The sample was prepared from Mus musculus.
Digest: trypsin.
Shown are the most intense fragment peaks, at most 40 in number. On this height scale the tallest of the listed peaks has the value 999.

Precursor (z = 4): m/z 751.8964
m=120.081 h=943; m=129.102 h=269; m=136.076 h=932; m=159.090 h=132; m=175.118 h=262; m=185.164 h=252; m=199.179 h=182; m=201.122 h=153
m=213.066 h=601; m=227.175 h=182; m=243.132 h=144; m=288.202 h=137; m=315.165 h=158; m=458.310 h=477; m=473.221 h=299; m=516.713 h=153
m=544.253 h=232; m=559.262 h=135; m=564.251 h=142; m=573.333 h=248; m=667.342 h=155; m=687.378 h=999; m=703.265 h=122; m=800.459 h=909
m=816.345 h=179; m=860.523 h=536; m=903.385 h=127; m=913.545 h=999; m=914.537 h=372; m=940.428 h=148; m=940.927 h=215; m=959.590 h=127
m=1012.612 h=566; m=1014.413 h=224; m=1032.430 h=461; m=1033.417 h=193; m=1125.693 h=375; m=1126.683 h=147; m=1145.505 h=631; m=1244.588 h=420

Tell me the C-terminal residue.
R, that is, arginine.

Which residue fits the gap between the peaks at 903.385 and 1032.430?
The residue mass of glutamate (E) is 129.043, which matches the gap of 129.045.

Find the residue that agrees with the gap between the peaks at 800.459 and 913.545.
Measured gap 113.086 versus residue mass 113.084: a match to leucine or isoleucine (L/I).

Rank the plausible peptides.
FSDSHELSELVYSASNLLVLLNDGILR 99%

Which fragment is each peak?
687.378  y6
913.545  y8
120.081  immonium F
136.076  immonium Y
800.459  y7
1145.505  b10
1012.612  y9
458.310  y4
1032.430  b9
1244.588  b11
1125.693  y10
175.118  y1
573.333  y5
1014.413  b9-H2O
940.927  b17++ 13C
199.179  internal LL-CO
227.175  internal LL
816.345  b7
315.165  internal SNL
201.122  internal LS
516.713  b9++
940.428  b17++
243.132  internal EL
564.251  b10-H2O++
288.202  y2
903.385  b8
703.265  b6